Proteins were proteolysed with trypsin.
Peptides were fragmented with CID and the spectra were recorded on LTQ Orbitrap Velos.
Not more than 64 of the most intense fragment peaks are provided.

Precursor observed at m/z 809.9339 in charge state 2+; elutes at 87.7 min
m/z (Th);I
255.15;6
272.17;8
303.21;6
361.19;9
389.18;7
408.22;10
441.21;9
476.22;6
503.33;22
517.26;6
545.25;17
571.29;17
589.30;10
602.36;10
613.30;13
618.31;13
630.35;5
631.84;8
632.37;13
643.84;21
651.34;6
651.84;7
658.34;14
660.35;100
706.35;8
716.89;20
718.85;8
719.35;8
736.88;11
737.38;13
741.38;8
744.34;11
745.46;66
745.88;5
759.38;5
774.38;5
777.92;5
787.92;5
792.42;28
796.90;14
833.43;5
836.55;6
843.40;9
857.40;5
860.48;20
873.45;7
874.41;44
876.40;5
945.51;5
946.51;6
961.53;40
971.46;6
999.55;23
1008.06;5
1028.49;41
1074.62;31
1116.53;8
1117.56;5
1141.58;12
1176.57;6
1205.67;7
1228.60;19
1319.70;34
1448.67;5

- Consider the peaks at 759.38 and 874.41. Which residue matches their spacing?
  Gap 115.03: asparagine (N) with deamidation, residue mass 115.03.

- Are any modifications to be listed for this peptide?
  Affirmative: deamidation on N8 and deamidation on Q10.

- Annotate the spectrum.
  303.21 y2 +RK, 503.33 y4 +TV, 632.37 y5 +Q[Deamidated], 745.46 y6 +L, 860.48 y7 +N[Deamidated], 961.53 y8 +T, 1074.62 y9 +L, 1205.67 y10 +M, 631.84 y11++ +G, 1319.70 y12 +G, 660.35 y12++, 716.89 y13++ +L, 545.25 b5, 658.34 b6 +L, 759.38 b7 +T, 874.41 b8 +N[Deamidated], 1116.53 b10 +LQ[Deamidated], 736.88 b13++ +TVR, 651.84 y12-NH3++, 741.38 b7-H2O, 272.17 a2, 737.38 b13++ isotope

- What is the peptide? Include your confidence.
  WLGGMLTN[Deamidated]LQ[Deamidated]TVRK, 99%